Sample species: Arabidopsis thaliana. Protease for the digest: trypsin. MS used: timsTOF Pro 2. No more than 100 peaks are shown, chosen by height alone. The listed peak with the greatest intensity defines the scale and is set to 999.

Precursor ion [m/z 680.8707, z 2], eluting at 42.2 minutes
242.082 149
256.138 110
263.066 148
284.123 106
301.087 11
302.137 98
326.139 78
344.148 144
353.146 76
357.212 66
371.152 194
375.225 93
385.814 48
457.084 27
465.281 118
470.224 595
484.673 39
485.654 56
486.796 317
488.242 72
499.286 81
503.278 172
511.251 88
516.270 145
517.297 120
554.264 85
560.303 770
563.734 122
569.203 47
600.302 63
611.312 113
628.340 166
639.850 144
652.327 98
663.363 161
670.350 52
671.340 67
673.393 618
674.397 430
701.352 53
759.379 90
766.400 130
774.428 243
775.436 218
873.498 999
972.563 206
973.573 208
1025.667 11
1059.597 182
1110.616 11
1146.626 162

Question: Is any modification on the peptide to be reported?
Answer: No reportable modification.

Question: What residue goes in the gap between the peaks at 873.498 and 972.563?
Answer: For a gap of 99.065, the match is valine (V), with residue mass 99.068.

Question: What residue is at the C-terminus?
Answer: It is lysine (K).

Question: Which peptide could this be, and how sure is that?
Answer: DVSSVVTIGQEVK (secure)

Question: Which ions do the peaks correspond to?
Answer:
- 375.225: y(3)+
- 503.278: y(4)+
- 560.303: y(5)+
- 673.393: y(6)+
- 774.428: y(7)+
- 873.498: y(8)+
- 972.563: y(9)+
- 486.796: y(9)++
- 1059.597: y(10)+
- 1146.626: y(11)+
- 302.137: b(3)+
- 488.242: b(5)+
- 357.212: y(3)-H2O+
- 284.123: b(3)-H2O+
- 371.152: b(4)-H2O+
- 470.224: b(5)-H2O+
- 670.350: b(7)-H2O+
- 674.397: y(6)+ 13C
- 775.436: y(7)+ 13C
- 973.573: y(9)+ 13C

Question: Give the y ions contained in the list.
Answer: y3, y4, y5, y6, y7, y8, y9, y10 and y11.

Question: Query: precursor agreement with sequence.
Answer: A theoretical m/z of 680.8696 puts the error at +1.7 ppm.